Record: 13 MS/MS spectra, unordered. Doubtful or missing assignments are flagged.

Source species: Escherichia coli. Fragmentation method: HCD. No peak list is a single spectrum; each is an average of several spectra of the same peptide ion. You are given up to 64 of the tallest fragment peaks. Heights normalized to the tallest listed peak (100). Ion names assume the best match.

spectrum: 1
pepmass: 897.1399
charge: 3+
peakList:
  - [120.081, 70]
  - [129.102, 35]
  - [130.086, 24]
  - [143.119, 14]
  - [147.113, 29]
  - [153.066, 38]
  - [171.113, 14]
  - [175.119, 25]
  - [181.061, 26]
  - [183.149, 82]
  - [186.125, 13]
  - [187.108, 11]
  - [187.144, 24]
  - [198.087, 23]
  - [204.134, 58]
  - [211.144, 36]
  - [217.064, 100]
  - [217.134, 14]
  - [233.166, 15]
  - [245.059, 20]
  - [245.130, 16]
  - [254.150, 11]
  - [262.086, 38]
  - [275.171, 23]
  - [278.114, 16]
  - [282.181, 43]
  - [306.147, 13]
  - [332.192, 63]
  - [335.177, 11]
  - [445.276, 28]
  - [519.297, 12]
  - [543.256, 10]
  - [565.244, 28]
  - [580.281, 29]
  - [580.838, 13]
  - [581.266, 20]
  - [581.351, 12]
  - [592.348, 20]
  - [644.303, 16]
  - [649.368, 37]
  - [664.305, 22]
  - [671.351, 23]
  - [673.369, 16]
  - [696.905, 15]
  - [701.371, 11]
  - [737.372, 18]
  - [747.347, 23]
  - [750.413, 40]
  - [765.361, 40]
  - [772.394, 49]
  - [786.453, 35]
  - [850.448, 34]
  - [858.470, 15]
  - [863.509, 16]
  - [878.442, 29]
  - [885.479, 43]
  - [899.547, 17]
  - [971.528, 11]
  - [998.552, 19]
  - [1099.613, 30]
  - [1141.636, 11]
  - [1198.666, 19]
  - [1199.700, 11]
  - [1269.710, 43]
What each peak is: 120.08: immonium F; 129.10: y1-H2O; 130.09: y1-NH3; 143.12: a2; 147.11: y1; 171.11: b2; 186.13: y2-H2O; 187.11: y2-NH3; 204.13: y2; 275.17: y3; 282.18: int(PIA); 306.15: int(TGF); 332.19: y4; 445.28: y5; 592.35: y6; 649.37: y7; 750.41: y8; 786.45: y16^2+; 863.51: y9
Candidate: AVC(cam)AVVNGESMNPIAVTLLTGFLGAGK
Assignment confidence: 90%
Molecular formula: C118H197N31O36S2

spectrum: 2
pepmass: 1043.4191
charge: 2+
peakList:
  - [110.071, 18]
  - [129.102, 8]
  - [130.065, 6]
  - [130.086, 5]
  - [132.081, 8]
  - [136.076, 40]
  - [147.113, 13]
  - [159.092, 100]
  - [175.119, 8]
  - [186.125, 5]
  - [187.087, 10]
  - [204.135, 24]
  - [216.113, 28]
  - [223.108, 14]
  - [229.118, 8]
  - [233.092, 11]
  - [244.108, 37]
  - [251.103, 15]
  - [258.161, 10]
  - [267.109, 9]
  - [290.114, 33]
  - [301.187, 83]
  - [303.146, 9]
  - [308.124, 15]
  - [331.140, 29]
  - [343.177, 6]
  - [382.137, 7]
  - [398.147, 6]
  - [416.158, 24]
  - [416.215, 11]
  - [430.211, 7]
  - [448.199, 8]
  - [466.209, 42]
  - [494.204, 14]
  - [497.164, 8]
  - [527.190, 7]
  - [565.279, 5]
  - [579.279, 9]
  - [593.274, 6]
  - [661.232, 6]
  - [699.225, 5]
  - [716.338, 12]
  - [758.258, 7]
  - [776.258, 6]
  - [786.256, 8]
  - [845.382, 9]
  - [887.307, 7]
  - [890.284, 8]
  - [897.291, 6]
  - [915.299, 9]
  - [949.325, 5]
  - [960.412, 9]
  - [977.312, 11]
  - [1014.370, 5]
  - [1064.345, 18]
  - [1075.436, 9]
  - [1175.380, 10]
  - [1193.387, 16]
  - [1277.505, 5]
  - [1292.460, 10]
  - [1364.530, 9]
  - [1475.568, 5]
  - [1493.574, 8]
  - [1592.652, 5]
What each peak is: 110.07: immonium H; 129.10: y1-H2O; 130.09: y1-NH3; 136.08: immonium Y; 147.11: y1; 159.09: immonium W; 186.13: y2-H2O; 204.14: y2; 216.11: int(GW-CO); 223.11: a2; 229.12: int(VE); 233.09: b2-H2O; 244.11: int(GW); 251.10: b2; 267.11: int(EH); 290.11: b3-H2O; 301.19: y3; 308.12: b3; 331.14: int(SGW); 343.18: int(GWV); 382.14: int(DEH); 416.16: int(HYD); 416.22: y4; 430.21: int(SGWV); 466.21: a4; 494.20: b4; 497.16: int(N(deam)DEH); 565.28: a5; 579.28: y5; 593.27: b5; 716.34: y6; 845.38: y7; 960.41: y8; 1075.44: y9; 1277.51: y11; 1364.53: y12; 1475.57: y13-H2O; 1493.57: y13; 1592.65: y14
Candidate: YSGWVESSDN(deam)DEHYDPGK
Assignment confidence: 99%
Molecular formula: C90H120N22O36
Protein's organism: Escherichia coli

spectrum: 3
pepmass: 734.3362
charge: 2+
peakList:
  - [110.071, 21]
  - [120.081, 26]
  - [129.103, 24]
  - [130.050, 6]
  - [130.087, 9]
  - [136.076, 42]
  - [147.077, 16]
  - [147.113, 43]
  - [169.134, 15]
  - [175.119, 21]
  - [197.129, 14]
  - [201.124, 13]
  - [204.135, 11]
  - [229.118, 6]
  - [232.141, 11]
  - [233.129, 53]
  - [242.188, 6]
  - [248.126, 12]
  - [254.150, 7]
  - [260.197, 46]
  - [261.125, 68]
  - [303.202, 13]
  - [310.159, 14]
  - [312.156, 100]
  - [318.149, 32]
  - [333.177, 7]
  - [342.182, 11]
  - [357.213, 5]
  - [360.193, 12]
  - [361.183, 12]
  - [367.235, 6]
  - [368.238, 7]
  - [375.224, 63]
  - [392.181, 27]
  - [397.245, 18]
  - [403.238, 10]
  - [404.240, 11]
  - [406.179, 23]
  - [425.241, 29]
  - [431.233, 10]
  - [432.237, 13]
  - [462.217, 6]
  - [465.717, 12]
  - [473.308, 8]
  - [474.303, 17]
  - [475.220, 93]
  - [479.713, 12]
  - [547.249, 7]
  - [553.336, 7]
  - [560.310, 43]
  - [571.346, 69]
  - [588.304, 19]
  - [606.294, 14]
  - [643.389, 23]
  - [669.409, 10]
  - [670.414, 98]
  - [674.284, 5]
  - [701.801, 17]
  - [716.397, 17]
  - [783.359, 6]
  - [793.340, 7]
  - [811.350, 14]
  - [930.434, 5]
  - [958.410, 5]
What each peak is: 110.07: immonium H; 120.08: immonium F; 130.05: y1-NH3; 136.08: immonium Y; 147.08: y1; 248.13: y2; 406.18: b8^2+; 479.71: b9^2+; 674.28: b7; 783.36: a8; 793.34: b8-H2O; 811.35: b8; 930.43: a9; 958.41: b9
Candidate: YGAHGTSHFYVTQ
Assignment confidence: 90%
Molecular formula: C67H90N18O20
Protein's organism: Escherichia coli

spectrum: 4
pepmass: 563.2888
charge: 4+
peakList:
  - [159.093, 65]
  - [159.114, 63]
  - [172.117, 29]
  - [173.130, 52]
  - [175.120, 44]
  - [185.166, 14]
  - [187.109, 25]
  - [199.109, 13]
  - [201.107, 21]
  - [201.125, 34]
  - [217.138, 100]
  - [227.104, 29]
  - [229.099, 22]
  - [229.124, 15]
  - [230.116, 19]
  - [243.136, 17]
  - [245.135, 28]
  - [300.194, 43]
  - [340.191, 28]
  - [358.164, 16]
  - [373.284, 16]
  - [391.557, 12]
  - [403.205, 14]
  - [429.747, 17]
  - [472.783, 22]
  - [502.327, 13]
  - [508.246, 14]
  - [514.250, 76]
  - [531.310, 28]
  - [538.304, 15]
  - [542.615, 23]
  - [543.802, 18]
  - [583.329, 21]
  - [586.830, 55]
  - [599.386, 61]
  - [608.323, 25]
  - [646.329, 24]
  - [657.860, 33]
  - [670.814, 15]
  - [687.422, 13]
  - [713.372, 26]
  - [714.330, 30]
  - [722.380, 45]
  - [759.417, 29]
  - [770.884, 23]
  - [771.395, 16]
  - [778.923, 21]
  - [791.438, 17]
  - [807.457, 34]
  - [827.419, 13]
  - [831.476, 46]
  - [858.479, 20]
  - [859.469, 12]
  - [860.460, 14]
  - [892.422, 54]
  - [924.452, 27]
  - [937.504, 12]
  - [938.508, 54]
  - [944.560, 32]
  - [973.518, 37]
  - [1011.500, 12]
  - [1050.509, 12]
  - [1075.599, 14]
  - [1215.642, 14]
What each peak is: 159.09: immonium W; 175.12: y1; 391.56: y10^3+; 472.78: y8^2+; 538.30: y9^2+; 586.83: y10^2+; 831.48: y7; 892.42: b7; 944.56: y8; 1075.60: y9
Candidate: YDRETLNWPMIGEQLTKR
Assignment confidence: 90%
Molecular formula: C99H156N28O30S

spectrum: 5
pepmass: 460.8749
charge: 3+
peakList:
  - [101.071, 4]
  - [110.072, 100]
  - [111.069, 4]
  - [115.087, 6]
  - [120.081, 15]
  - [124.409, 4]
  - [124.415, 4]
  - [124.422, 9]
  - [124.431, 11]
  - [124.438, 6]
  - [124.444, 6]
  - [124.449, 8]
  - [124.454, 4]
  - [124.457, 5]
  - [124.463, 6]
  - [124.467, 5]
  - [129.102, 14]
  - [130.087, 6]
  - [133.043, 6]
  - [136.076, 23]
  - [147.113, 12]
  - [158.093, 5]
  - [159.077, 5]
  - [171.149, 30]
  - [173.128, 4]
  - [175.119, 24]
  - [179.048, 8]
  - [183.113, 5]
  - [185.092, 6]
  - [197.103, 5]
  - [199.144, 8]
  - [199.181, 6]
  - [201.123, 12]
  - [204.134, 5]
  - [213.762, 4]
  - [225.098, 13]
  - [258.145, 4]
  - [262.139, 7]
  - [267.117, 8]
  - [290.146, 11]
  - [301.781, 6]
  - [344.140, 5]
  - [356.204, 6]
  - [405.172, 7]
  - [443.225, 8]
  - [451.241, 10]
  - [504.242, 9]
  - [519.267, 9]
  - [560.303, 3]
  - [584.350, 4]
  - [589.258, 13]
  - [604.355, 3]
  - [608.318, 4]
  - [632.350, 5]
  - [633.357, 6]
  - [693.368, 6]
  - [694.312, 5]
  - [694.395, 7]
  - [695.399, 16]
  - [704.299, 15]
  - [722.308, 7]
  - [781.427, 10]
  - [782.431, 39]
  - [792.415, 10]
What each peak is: 129.10: y1-H2O; 130.09: y1-NH3; 133.04: immonium C(cam); 136.08: immonium Y; 147.11: y1; 158.09: y3-H2O^2+; 262.14: y2; 560.30: y6
Candidate: YTSPDPC(cam)AGVADK
Assignment confidence: 90%
Molecular formula: C58H89N15O22S
Protein's organism: Escherichia coli

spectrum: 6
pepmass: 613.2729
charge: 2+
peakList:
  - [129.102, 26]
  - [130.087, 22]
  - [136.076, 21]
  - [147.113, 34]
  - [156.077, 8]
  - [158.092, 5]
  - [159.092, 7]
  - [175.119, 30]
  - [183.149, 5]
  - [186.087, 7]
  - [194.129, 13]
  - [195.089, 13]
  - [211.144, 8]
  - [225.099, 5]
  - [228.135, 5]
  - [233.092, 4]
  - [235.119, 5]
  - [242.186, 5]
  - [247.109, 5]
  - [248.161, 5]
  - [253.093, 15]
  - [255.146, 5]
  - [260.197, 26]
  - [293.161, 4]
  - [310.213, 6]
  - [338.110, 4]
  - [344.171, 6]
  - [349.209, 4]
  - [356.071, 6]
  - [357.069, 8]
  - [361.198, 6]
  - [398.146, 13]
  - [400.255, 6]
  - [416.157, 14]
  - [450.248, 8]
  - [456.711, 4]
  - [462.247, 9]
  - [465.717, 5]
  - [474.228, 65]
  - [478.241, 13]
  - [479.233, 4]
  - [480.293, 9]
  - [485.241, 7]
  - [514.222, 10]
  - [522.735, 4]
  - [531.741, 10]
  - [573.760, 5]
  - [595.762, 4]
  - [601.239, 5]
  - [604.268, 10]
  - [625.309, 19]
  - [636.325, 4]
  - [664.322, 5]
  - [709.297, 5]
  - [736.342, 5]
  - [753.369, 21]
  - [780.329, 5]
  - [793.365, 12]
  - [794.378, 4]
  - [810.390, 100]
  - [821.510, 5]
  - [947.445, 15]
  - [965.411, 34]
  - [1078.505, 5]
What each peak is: 136.08: immonium Y; 158.09: y1-NH3; 159.09: immonium W; 175.12: y1; 186.09: int(GQ); 195.09: int(HG); 225.10: int(DH-CO); 253.09: int(DH); 344.17: y2-NH3; 361.20: y2; 398.15: b3-H2O; 416.16: b3; 462.25: y3; 465.72: y7-NH3^2+; 474.23: y7^2+; 522.74: y8-H2O^2+; 531.74: y8^2+; 601.24: b5; 604.27: precursor-H2O^2+; 625.31: y4; 736.34: y5-NH3; 753.37: y5; 793.37: y6-NH3; 794.38: y6-NH3 M+1; 810.39: y6; 947.45: y7
Candidate: YDHGQYTWR
Assignment confidence: 99%
Molecular formula: C56H72N16O16

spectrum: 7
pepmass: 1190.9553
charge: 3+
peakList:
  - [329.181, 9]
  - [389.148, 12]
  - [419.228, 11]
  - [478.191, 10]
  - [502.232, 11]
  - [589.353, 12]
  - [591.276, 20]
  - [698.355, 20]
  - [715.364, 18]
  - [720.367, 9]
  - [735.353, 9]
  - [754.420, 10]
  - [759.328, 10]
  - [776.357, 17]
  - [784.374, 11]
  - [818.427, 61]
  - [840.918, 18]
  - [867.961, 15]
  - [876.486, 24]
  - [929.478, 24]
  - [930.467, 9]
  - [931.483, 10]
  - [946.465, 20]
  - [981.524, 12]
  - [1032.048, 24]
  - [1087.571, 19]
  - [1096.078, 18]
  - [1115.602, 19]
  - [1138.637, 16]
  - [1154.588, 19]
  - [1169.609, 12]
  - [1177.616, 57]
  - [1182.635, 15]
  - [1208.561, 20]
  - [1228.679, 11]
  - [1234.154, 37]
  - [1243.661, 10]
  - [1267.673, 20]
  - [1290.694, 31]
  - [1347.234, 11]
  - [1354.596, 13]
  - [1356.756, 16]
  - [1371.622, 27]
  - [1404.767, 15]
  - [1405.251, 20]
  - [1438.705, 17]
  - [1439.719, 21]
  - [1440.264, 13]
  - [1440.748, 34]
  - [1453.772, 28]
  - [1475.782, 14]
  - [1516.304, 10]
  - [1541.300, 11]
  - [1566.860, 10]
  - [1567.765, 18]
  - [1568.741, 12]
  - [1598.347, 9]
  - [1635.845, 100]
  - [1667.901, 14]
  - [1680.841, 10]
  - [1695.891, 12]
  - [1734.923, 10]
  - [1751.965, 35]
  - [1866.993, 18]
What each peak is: 329.18: int(TNL); 720.37: y12^2+; 754.42: y6; 818.43: y14^2+; 867.96: y15^2+; 981.52: y17^2+; 1032.05: y18^2+; 1087.57: y19-H2O^2+; 1138.64: y9; 1169.61: precursor-CH4SO^3+; 1405.25: y24^2+; 1439.72: y12; 1440.75: y25^2+; 1635.85: y14; 1695.89: y30-NH3^2+; 1734.92: y15
Candidate: YPVLM(ox)AADILLYQ(deam)TNLVPVGEDQKQHLELSR
Assignment confidence: 80%
Runners-up: YPVLM(ox)AADILLYQTN(deam)LVPVGEDQKQHLELSR (5%)
Protein's organism: Escherichia coli

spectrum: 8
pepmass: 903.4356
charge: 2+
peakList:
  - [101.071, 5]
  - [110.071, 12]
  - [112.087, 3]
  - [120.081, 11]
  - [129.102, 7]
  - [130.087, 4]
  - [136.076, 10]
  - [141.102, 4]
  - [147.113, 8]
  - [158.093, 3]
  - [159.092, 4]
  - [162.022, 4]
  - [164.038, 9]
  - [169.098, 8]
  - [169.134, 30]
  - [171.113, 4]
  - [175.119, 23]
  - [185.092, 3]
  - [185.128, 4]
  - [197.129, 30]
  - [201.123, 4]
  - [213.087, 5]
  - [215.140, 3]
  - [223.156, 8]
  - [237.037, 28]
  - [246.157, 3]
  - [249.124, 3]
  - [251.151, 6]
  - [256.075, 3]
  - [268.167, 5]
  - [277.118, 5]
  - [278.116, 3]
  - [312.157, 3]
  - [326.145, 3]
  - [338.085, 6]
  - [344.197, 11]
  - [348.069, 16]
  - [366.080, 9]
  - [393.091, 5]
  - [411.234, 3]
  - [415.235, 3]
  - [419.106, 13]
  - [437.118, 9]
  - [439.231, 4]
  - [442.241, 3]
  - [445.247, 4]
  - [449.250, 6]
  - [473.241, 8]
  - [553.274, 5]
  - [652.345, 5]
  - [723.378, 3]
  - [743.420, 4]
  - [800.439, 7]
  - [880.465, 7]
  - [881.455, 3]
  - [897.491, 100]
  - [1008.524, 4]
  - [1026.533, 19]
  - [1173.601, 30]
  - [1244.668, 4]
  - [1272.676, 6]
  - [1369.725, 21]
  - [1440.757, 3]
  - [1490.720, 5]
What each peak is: 112.09: immonium R-NH3; 120.08: immonium F; 141.10: int(AP-CO); 158.09: y1-NH3; 169.10: int(AP); 169.13: int(PV-CO); 171.11: int(GI); 175.12: y1; 197.13: int(PV); 246.16: y2; 249.12: int(FE-CO); 268.17: int(APV); 277.12: int(FE); 326.15: int(PGGGG); 344.20: int(PVF); 415.24: int(APVF); 439.23: int(PGGGGI); 442.24: y4-NH3; 449.25: y10^2+; 473.24: int(PVFE); 743.42: y8; 800.44: y9; 880.47: y10-NH3; 881.46: y10-NH3 M+1; 897.49: y10; 1008.52: y11-H2O; 1026.53: y11; 1173.60: y12; 1272.68: y13; 1369.73: y14; 1440.76: y15
Candidate: (bz)-C(cam)TAPVFEPGGGGINVAR
Assignment confidence: 99%
Molecular formula: C80H120N22O24S
Protein's organism: Escherichia coli

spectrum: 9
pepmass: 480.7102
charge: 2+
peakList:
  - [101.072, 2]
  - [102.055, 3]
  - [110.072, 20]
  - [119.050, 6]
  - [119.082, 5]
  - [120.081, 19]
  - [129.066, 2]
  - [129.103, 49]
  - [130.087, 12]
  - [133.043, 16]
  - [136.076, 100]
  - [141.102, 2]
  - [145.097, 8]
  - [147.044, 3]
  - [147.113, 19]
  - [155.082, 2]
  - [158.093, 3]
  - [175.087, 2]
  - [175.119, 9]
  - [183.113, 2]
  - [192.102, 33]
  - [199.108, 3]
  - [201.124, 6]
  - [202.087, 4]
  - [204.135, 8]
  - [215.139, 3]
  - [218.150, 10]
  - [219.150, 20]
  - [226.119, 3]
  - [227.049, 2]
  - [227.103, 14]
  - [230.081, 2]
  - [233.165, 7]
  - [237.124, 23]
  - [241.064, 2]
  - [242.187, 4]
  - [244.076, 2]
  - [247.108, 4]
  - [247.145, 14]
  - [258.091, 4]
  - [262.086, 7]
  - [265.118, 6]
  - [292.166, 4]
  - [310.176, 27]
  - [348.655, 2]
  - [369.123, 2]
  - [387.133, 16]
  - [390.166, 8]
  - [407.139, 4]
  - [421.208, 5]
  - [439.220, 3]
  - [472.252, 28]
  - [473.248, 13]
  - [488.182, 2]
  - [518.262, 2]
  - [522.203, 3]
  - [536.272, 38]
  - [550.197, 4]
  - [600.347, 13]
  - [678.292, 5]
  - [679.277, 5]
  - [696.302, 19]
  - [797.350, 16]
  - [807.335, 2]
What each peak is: 102.06: immonium E; 129.10: y1-H2O; 130.09: y1-NH3; 133.04: immonium C(cam); 136.08: immonium Y; 147.11: y1; 199.11: int(PE-CO); 227.10: int(PE); 237.12: a2; 244.08: int(TC(cam)-H2O); 247.11: b2-H2O; 258.09: int(C(cam)P); 262.09: int(TC(cam)); 265.12: b2; 292.17: y2-H2O; 310.18: y2; 348.66: y5^2+; 369.12: int(C(cam)PE-H2O); 387.13: int(C(cam)PE); 390.17: int(PEY); 407.14: b3-H2O; 421.21: y3-H2O; 439.22: y3; 488.18: int(TC(cam)PE); 518.26: y4-H2O; 522.20: b4; 536.27: y4; 550.20: int(C(cam)PEY); 678.29: y5-H2O; 679.28: y5-NH3; 696.30: y5; 797.35: y6
Candidate: YTC(cam)PEYK
Assignment confidence: 99%
Molecular formula: C43H61N9O14S

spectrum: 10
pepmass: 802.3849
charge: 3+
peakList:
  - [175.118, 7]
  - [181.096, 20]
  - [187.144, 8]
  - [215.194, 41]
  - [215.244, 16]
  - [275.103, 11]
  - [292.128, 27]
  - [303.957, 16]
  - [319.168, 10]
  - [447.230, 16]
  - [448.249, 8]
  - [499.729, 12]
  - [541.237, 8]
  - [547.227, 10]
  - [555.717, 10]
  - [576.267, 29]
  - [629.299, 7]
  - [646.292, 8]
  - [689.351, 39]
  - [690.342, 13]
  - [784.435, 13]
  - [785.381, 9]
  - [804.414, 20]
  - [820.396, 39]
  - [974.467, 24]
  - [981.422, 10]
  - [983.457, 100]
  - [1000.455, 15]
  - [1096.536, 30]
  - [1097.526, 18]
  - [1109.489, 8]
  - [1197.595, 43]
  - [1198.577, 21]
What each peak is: 175.12: y1; 275.10: b2-NH3; 292.13: b2; 319.17: y3; 447.23: y4; 576.27: y5; 646.29: b12-H2O^2+; 689.35: y6; 820.40: y7; 981.42: b9; 983.46: y8; 1096.54: y9; 1097.53: y9 M+1; 1109.49: b10; 1197.60: y10
Candidate: YQSGKNTSDQVTIYMLEQSGR
Assignment confidence: 99%
Molecular formula: C101H161N29O37S
Protein's organism: Escherichia coli

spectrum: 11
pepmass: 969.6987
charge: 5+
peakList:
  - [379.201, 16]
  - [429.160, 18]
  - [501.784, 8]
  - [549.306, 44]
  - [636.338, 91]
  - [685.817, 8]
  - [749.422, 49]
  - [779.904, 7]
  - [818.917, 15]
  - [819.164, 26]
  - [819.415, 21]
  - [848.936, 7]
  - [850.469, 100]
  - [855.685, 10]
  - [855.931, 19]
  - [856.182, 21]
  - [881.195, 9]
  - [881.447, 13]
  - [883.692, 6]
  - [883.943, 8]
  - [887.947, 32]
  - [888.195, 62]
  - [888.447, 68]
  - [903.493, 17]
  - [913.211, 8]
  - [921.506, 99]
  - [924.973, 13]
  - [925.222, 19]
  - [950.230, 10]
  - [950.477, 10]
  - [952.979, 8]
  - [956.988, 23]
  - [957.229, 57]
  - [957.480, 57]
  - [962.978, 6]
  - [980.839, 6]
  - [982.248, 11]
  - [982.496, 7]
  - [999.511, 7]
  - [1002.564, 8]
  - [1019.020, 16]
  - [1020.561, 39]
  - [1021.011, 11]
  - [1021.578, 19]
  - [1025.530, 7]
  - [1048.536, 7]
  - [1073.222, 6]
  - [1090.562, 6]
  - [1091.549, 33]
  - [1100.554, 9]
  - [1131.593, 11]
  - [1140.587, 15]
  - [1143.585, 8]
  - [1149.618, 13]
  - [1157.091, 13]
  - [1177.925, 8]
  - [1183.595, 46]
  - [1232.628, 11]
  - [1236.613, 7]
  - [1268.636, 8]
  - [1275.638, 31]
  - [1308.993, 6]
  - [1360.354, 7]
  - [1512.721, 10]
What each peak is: 379.20: y3; 429.16: int(PTDN(deam)); 501.78: y10-H2O^2+; 549.31: y5; 636.34: y6; 749.42: y7; 850.47: y8; 903.49: y9-H2O; 921.51: y9; 1002.56: y10-H2O; 1100.55: b20^2+; 1140.59: b31^3+; 1149.62: y11; 1157.09: b21^2+; 1183.60: b32^3+; 1232.63: b33^3+; 1275.64: b34^3+
Candidate: YLPTDN(deam)GKLFSTGNHPIETLLPLYHLHAAGFEFEVATISGLMTK
Assignment confidence: 50%
Runners-up: YLPTDNGKLFSTGN(deam)HPIETLLPLYHLHAAGFEFEVATISGLMTK (40%)
Protein's organism: Escherichia coli

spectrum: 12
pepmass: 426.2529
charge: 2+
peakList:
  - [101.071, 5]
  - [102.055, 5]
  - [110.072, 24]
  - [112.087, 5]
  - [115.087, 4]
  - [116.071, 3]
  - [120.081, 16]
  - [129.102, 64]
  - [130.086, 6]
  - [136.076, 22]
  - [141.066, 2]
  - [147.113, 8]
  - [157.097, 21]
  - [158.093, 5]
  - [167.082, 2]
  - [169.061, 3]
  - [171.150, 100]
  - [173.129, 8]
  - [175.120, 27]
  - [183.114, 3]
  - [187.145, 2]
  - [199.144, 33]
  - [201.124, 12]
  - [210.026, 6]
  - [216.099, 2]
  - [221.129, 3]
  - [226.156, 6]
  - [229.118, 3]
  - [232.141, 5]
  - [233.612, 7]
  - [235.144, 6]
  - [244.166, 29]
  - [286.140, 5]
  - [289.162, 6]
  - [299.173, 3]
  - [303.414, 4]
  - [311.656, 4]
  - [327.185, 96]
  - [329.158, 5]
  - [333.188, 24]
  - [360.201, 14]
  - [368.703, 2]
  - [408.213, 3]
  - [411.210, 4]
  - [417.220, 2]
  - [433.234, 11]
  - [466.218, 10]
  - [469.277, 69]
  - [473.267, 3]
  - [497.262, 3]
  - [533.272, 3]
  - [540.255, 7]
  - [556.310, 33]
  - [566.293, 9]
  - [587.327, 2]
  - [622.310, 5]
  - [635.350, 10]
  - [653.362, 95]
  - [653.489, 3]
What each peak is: 101.07: immonium Q; 129.10: y1-H2O; 130.09: y1-NH3; 147.11: y1; 171.15: a2; 199.14: b2; 226.16: y2-H2O; 235.14: y4^2+; 244.17: y2; 327.19: y6^2+; 469.28: y4; 556.31: y5; 635.35: y6-H2O; 653.36: y6
Candidate: VVPSPQPK
Assignment confidence: 99%
Molecular formula: C39H66N10O11

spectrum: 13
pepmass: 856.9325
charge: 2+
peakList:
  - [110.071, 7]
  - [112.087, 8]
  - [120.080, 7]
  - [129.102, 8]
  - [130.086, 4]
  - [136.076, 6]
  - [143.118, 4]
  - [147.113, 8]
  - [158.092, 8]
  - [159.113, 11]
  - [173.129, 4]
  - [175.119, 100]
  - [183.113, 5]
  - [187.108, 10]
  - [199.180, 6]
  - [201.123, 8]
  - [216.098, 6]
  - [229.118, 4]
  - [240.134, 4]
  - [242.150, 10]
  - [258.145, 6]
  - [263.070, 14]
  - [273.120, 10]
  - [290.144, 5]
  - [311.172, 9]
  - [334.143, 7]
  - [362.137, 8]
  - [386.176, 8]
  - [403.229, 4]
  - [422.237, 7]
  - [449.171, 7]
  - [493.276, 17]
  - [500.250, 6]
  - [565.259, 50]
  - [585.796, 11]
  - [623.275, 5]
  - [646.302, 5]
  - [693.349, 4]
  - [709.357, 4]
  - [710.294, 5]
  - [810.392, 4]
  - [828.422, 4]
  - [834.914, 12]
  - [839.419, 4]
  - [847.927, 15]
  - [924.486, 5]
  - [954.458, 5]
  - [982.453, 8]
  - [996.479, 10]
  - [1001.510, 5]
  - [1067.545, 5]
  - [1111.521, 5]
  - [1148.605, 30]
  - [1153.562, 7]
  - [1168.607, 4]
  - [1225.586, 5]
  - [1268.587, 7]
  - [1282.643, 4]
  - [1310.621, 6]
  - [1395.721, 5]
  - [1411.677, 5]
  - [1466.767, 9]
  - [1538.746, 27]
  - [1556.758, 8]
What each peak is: 112.09: immonium R-NH3; 120.08: immonium F; 158.09: y1-NH3; 159.11: int(SV-CO); 173.13: int(LS-CO); 175.12: y1; 183.11: int(LS-H2O); 187.11: int(SV); 201.12: int(LS); 216.10: int(TN); 229.12: int(ID); 240.13: int(GLS-H2O); 242.15: b3; 258.15: int(GLS); 273.12: y2-NH3; 290.14: y2; 311.17: b4-H2O; 403.23: y3; 500.25: y4-NH3; 565.26: b6; 828.42: y7-NH3; 847.93: precursor-H2O^2+; 954.46: a10; 982.45: b10; 1148.61: y10; 1268.59: y11-NH3; 1282.64: a13; 1310.62: b13; 1538.75: b15
Candidate: AGLSVDGVFNLTNIDR with a sodium ion in place of a proton (+21.982 Da); the site is not settled
Assignment confidence: 90%
Protein's organism: Escherichia coli